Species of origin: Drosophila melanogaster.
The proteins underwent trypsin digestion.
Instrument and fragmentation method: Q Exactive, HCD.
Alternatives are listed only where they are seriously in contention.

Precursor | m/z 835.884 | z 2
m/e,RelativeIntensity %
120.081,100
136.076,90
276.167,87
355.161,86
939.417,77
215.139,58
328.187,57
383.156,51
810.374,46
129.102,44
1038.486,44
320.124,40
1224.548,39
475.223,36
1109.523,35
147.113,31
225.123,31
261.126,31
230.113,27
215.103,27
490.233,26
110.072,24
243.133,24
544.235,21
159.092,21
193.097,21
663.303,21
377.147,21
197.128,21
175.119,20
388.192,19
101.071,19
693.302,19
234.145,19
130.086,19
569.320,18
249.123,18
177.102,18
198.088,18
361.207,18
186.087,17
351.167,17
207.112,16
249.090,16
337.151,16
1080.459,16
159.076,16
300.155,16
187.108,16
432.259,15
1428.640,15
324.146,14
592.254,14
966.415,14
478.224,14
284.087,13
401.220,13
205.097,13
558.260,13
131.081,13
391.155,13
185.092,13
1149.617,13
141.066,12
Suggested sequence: ELGFDAVEFNASDTR [99%]
PTMs: none | Elemental formula: C72H107N19O27 | Monoisotopic mass: 1669.7584 Da | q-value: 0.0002 | From protein: Replication factor C subunit 1 (Gnf1, P35600) | Position in protein: 503-517 | Order not shown by the fragments: E1-L2, N10-A11, S12-D13
Fragment matches:
immonium F: 120.081
y1: 175.119
a2: 215.139
b2-H2O: 225.123
b2: 243.133
y2: 276.167
b3: 300.155
int GFD: 320.124
y4: 478.224
int VEFN: 490.233
b5-H2O: 544.235
y6: 663.303
y7: 810.374
y8: 939.417
y9: 1038.486
y10: 1109.523
y11: 1224.548
y13: 1428.640